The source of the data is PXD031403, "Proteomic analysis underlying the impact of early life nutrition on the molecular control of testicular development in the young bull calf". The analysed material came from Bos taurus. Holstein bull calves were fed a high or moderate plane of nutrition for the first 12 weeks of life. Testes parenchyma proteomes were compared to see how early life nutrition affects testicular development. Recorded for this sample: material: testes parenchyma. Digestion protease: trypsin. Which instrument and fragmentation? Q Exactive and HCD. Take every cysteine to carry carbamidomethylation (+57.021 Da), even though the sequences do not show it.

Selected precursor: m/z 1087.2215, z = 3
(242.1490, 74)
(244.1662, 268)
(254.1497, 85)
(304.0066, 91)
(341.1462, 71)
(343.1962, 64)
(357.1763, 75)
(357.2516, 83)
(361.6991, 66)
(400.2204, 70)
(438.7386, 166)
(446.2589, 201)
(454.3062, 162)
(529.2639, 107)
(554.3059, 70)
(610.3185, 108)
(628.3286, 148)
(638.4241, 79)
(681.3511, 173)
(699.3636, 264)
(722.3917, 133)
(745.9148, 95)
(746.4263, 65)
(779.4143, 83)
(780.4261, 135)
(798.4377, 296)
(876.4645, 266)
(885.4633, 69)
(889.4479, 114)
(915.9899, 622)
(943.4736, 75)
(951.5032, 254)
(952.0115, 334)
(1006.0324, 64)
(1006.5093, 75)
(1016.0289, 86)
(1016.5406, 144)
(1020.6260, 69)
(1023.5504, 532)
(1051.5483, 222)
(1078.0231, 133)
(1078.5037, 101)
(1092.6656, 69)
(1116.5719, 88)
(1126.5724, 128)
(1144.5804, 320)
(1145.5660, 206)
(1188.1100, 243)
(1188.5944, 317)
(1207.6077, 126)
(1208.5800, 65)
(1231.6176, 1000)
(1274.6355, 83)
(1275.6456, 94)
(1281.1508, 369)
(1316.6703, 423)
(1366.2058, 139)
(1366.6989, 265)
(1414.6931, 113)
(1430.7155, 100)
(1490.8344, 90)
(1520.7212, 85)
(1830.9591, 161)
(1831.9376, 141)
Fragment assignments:
242.1490  int(LQ)
244.1662  y2
254.1497  b3-18
341.1462  int(PGAD)
343.1962  int(TLQ)
357.1763  int(QEV)
357.2516  y3
400.2204  b4
529.2639  b5
610.3185  b6-18
628.3286  b6
638.4241  y6
681.3511  b7-18
699.3636  b7
745.9148  y15^2
780.4261  b8-18
798.4377  b8
885.4633  b9
915.9899  y19^2
951.5032  y20^2
952.0115  y20^2 13C
1016.0289  y21^2
1020.6260  y9
1051.5483  y22^2
1144.5804  y24^2
1188.1100  y25^2
1231.6176  y26^2
1281.1508  y27^2
1316.6703  y28^2
1366.2058  y29^2
1366.6989  y29^2 13C
1430.7155  y30^2
1490.8344  y15
1830.9591  y19
Proposed sequence: GTLQEVAVSSGEAEAPGADAGAAEAPREPLALPK
Chance of being right: 0.90
Next best: none found
Bonds covered: 16 of 33; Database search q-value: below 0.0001; Residues whose order the peaks leave open: G1-Q4, G11-E12, P16-D19, A20-A25, P26-E28, P29-A31, P33-K34